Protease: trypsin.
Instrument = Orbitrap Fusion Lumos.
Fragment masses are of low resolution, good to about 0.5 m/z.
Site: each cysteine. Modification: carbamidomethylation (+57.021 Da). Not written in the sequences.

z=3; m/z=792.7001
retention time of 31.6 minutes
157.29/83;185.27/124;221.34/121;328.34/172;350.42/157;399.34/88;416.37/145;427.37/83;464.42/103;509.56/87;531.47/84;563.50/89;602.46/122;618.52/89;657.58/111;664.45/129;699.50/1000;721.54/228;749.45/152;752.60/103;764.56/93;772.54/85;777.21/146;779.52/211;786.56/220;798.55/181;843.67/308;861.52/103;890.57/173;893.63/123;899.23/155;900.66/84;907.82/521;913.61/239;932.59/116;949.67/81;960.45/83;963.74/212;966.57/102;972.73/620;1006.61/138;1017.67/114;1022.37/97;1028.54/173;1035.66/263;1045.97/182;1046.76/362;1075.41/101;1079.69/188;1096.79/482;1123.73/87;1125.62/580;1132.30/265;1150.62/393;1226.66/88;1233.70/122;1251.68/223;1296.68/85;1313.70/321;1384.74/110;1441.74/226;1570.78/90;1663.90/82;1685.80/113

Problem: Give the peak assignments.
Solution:
| m/z | ion |
|---|---|
| 464.42 | y4 |
| 664.45 | y6 +AE |
| 779.52 | y7 +D |
| 1035.66 | y9 +QK |
| 1150.62 | y10 +D |
| 1313.70 | y11 +Y |
| 657.58 | y11^2 |
| 1384.74 | y12 +A |
| 1441.74 | y13 +G |
| 721.54 | y13^2 |
| 1570.78 | y14 +E |
| 1685.80 | y15 +D |
| 843.67 | y15^2 |
| 907.82 | y16^2 +E |
| 972.73 | y17^2 +E |
| 1045.97 | y18^2 +F |
| 1096.79 | y19^2 +T |
| 1132.30 | y20^2 +A |
| 185.27 | b2 +IA |
| 1226.66 | b11 |
| 890.57 | y8-NH3 |
| 1017.67 | y9-H2O |
| 1296.68 | y11-NH3 |
| 963.74 | y17-H2O^2 |
| 157.29 | a2 |

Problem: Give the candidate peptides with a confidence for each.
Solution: IATFEEDEGAYDQKDAEGFIK (0.99)

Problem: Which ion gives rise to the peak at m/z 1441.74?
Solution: The peak at m/z 1441.74 is y13: the last 13 residues (GAYDQKDAEGFIK), charge 1+.